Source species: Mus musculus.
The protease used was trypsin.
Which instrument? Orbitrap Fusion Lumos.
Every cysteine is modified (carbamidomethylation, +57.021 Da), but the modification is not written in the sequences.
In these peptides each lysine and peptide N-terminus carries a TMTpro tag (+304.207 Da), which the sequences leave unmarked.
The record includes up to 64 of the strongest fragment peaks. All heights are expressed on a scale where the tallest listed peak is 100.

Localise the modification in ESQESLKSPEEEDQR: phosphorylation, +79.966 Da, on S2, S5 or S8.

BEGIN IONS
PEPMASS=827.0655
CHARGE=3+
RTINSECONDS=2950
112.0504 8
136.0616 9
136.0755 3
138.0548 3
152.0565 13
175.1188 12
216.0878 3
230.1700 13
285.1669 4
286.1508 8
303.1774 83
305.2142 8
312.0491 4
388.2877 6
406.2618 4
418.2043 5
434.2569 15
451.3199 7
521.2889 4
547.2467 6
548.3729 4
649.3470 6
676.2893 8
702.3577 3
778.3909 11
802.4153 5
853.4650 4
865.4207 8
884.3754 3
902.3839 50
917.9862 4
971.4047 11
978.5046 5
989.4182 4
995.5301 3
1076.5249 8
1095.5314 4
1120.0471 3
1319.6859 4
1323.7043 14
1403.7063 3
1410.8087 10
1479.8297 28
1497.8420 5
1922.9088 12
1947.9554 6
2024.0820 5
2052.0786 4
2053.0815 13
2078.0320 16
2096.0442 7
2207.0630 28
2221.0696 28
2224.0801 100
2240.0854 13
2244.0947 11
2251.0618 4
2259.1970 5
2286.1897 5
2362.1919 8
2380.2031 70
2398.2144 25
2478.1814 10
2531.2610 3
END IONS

S8 accounts for b5 at 865.4207, b6 at 978.5046 and b7 at 1410.8087, which S5 cannot do. For b4 at 778.3909, b5 at 865.4207 and b7 at 1410.8087, S8 gives a match and placement on S2 gives none. The modified site is S8, giving ESQESLKS(ph)PEEEDQR.

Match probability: 99%
Identified fragments:
mz,ion
175.12,y1
285.17,y2-H2O
286.15,y2-NH3
303.18,y2
305.21,cleaved tag
406.26,a1
418.20,y3
434.26,b1
521.29,b2
547.25,y4
649.35,b3
676.29,y5
702.36,y9-H3PO4 2+
778.39,b4
802.42,y11-H3PO4 2+
853.47,b10-H3PO4 2+
865.42,b5
884.38,y7-H2O
902.38,y7
917.99,b11-H3PO4 2+
971.40,y8-H3PO4
978.50,b6
1403.71,y9-H3PO4
1410.81,b7
1479.83,b8-H3PO4
1947.96,y14-H3PO4